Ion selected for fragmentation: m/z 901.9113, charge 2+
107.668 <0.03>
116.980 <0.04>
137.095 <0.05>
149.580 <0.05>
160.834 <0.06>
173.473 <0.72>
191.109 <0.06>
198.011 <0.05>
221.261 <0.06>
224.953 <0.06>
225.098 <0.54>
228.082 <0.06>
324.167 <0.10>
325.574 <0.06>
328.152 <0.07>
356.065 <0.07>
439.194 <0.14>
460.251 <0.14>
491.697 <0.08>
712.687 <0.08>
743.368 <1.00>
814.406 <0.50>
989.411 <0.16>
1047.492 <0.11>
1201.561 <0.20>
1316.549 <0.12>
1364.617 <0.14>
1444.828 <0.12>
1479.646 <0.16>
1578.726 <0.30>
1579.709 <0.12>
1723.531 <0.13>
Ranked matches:
- SHVDYSNWAPGEPTSR - highly likely
Modifications: none
Elemental formula: C78H111N23O27
Source protein: Low affinity immunoglobulin epsilon Fc receptor (FCER2, P06734)
Taxon: Homo sapiens
Order not fixed by the main ion series: S1-H2, S6-W8, P10-E12, P13-R16
Explained peaks: b2 at 225.098, b3 at 324.167, EPT internal at 328.152, b4 at 439.194, y4 at 460.251, y7 at 743.368, y8 at 814.406, b8 at 989.411, y11 at 1201.561, y12 at 1364.617, y13 at 1479.646, y14 at 1578.726

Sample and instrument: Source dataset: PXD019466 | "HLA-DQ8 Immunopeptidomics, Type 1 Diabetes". Derived from Homo sapiens. No enzymatic digestion preceded the measurement of these peptides. Instrument for these spectra: Orbitrap Fusion.